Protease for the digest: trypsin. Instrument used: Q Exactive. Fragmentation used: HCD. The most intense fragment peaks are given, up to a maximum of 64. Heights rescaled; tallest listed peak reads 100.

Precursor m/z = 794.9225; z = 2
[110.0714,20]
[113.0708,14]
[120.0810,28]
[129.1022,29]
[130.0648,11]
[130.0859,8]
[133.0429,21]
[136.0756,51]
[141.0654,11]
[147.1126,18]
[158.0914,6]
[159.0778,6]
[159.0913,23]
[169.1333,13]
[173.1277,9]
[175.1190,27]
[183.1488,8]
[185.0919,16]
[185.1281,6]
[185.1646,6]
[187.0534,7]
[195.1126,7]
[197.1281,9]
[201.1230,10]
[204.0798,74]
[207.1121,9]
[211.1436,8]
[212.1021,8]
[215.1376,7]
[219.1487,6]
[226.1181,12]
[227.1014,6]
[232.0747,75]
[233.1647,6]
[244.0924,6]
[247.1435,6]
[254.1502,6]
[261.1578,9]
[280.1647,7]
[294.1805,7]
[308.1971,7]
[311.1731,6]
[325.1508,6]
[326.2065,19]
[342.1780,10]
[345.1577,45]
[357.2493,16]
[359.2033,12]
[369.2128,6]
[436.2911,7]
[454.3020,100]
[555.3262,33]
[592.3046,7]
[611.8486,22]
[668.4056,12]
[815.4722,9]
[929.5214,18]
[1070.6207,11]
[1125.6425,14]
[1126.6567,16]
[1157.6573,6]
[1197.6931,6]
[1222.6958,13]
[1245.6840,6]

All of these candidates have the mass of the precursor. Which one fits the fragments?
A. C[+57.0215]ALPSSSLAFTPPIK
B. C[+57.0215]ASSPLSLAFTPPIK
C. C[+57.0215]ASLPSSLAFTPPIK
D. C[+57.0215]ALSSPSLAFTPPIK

(D)
The b and y ion matches total 5 for A, 4 for B, 5 for C and 7 for D.

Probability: 0.99
Labelled peaks: y1 at 147.1126, y3 at 357.2493, y4 at 454.3020, y10 at 1070.6207, y11 at 1157.6573, b2 at 232.0747, b3 at 345.1577, y1-H2O at 129.1022, y1-NH3 at 130.0859, y4-H2O at 436.2911, a1 at 133.0429, a2 at 204.0798, int(PPI) at 308.1971, int(PSLA) at 369.2128, F immonium at 120.0810